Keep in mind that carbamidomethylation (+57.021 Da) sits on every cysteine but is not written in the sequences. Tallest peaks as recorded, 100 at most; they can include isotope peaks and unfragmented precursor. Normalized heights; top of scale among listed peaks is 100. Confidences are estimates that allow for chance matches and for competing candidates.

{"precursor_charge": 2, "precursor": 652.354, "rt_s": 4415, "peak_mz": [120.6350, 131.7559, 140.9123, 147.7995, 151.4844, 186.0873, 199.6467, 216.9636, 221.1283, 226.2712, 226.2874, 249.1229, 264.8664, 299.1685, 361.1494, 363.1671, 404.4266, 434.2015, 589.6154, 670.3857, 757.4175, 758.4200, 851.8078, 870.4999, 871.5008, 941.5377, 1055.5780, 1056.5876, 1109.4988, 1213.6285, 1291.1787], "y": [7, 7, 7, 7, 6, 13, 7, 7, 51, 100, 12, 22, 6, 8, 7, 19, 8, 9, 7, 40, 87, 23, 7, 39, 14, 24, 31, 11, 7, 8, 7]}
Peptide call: TFNAISPVGLER
Match probability: 90%
Modified residues: none
Chemical formula: C58H94N16O18
Explained intensity: 64%
Backbone bonds with an ion: 5 of 11
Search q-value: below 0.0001
Measured neutral mass: 1302.693 Da
Order taken from the database: T1-F2, P7-R12
Interpreted peaks:
* 186.0873 = int NA
* 221.1283 = a2
* 249.1229 = b2
* 299.1685 = int NAI
* 363.1671 = b3
* 434.2015 = b4
* 670.3857 = y6
* 757.4175 = y7
* 758.4200 = y7 iso1
* 870.4999 = y8
* 871.5008 = y8 iso1
* 941.5377 = y9
* 1055.5780 = y10
* 1056.5876 = y10 iso1

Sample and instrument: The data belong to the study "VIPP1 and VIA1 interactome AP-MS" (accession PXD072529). Species in the dataset: Synechocystis sp. PCC 6803 and Chlamydomonas reinhardtii. Recorded for this sample: extract: co-immunoprecipitation eluate, in-gel trypsin digest. Peptides were produced with trypsin as the protease. MS2 fragmentation method: HCD.